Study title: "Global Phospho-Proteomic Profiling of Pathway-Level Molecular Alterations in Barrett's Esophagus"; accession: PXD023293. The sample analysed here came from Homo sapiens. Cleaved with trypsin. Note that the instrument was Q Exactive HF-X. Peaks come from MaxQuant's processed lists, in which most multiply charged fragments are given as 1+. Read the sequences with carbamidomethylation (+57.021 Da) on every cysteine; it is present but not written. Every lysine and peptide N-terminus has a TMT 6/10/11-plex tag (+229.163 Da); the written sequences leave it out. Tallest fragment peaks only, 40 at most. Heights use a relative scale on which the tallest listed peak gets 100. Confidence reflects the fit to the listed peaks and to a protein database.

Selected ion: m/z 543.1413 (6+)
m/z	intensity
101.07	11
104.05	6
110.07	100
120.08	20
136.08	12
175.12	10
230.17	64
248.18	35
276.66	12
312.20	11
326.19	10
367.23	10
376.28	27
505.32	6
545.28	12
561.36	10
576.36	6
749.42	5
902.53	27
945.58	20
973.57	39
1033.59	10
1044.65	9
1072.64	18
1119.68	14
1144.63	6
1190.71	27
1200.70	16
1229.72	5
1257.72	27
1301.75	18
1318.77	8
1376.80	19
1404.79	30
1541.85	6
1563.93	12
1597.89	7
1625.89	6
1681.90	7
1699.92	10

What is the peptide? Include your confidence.
EADKAVQGFHTGVHQAGKEAEK (confidence 99%)

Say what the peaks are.
101.07: immonium Q
110.07: immonium H
120.08: immonium F
230.17: whole tag
376.28: y1
505.32: y2
545.28: b3
576.36: y3
902.53: b4
945.58: a5
973.57: b5
1044.65: y5-H2O
1072.64: b6
1119.68: y6
1190.71: y7
1200.70: b7
1229.72: a8
1257.72: b8
1301.75: y8-NH3
1318.77: y8
1376.80: a9
1404.79: b9
1541.85: b10
1681.90: b12-H2O
1699.92: b12

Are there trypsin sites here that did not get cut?
2; cleavage was missed after K4 and K18.

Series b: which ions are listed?
b3, b4, b5, b6, b7, b8, b9, b10 and b12.

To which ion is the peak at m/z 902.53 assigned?
The peak at m/z 902.53 is the ion b4, which here means the first 4 residues (EADK), charge 1+.

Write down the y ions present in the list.
y1, y2, y3, y6, y7 and y8.